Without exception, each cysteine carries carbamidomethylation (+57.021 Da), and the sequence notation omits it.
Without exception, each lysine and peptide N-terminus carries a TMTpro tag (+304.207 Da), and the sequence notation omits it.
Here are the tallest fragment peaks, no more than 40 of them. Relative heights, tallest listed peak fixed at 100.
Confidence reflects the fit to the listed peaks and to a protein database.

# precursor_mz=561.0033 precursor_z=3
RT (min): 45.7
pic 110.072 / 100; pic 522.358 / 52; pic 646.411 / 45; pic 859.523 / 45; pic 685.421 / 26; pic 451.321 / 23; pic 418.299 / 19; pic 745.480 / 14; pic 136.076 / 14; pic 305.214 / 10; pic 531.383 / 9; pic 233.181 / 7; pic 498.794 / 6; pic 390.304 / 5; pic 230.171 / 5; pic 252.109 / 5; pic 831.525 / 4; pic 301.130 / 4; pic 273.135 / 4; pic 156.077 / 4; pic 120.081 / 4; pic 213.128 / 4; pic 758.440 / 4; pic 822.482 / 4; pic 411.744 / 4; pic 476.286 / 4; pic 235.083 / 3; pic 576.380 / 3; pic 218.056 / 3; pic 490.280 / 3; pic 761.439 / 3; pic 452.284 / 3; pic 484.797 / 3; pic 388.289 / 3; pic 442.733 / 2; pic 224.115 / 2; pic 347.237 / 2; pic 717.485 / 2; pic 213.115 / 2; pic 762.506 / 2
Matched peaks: 110.07 is imm H | 522.36 is y2 | 646.41 is b3 | 859.52 is b5 | 685.42 is y3 | 451.32 is y1 | 418.30 is b1 | 745.48 is b4 | 136.08 is imm Y | 305.21 is intact tag | 531.38 is b2 | 498.79 is b6^2 | 390.30 is a1 | 252.11 is int. NH | 831.53 is a5 | 301.13 is int. HY | 273.14 is int. HY-CO | 822.48 is y4 | 411.74 is y4^2 | 490.28 is b6-NH3^2 | 224.12 is int. NH-CO | 717.49 is a4
Proposed peptide: LIDVNHYAK
Est. probability: 99%
Elemental formula: C65[13C]14H127N15[15N]4O20
Calculated monoisotopic mass: 1679.9856 Da
Bonds covered: 8 of 8
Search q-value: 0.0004
Precursor neutral mass: 1679.988 Da

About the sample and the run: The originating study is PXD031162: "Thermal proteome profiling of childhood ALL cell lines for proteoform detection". Sample origin: Homo sapiens. Thermal proteome profiling of 20 childhood B cell precursor acute lymphoblastic leukemia cell lines was used to detect functional proteoform groups from peptide melting curves and to link proteoform thermal stability to drug sensitivity. Each TMTpro 16-plex set combines eight heating temperatures (41–63 °C) of two cell lines and was deeply fractionated by HiRIEF before LC-MS/MS. The sample: material: cells; health: childhood B cell precursor acute lymphoblastic leukemia; extract: soluble protein after heat treatment; fraction: 55. Proteins were digested with trypsin. Spectra were recorded on Q Exactive HF using HCD fragmentation.